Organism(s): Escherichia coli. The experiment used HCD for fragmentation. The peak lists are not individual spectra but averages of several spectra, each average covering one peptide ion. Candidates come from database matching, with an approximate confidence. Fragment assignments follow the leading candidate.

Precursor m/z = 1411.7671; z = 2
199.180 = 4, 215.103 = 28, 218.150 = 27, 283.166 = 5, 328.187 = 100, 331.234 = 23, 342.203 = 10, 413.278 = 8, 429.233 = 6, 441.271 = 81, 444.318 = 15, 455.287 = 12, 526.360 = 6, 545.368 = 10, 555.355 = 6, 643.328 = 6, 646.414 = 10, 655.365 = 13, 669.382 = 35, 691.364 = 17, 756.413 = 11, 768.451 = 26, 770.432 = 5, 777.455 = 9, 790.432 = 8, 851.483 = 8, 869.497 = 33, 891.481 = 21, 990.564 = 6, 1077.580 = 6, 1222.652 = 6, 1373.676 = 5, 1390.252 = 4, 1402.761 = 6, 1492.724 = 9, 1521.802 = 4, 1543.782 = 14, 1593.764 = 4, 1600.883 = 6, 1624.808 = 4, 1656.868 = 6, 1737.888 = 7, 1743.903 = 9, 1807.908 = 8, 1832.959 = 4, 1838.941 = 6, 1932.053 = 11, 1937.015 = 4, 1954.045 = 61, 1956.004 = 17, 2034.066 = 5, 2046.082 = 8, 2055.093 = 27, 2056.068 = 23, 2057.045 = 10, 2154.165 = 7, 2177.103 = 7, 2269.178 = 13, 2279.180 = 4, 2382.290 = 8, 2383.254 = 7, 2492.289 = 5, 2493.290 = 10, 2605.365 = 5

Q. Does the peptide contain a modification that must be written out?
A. Yes. Reportable: a sodium ion in place of a proton on E15.

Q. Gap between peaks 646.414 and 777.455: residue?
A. The gap comes to 131.041. The residue that fits is methionine (M), residue mass 131.040.

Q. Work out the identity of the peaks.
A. y2 (218.150), y3 (331.234), y4 (444.318), y5 (545.368), y6 (646.414), y7 (777.455), y10 (990.564), y12 (1222.652), y13 (1373.676), y15 (1543.782), y16 (1656.868), y17 (1743.903), y19 (1954.045), y20 (2055.093), y21 (2154.165), y21++ (1077.580), y22 (2269.178), b2 (215.103), b3 (328.187), b4 (441.271), b6 (669.382), b7 (768.451), b8 (869.497), b15 (1600.883), b17 (1832.959), b20 (2046.082), b21 (2177.103), b24 (2492.289), b25 (2605.365), y19-NH3 (1937.015), b8-H2O (851.483), a4 (413.278), parent-H2O++ (1402.761), LLD internal (342.203), LDVT internal (429.233), LLLD internal (455.287), y20 isotope (2056.068), y20 2nd isotope (2057.045), b24 isotope (2493.290)

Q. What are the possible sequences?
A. DVLLLDVTPLSLGIETMGGVMTTLIAK plus a sodium ion in place of a proton (+21.982 Da), site not determined (confidence 0.99)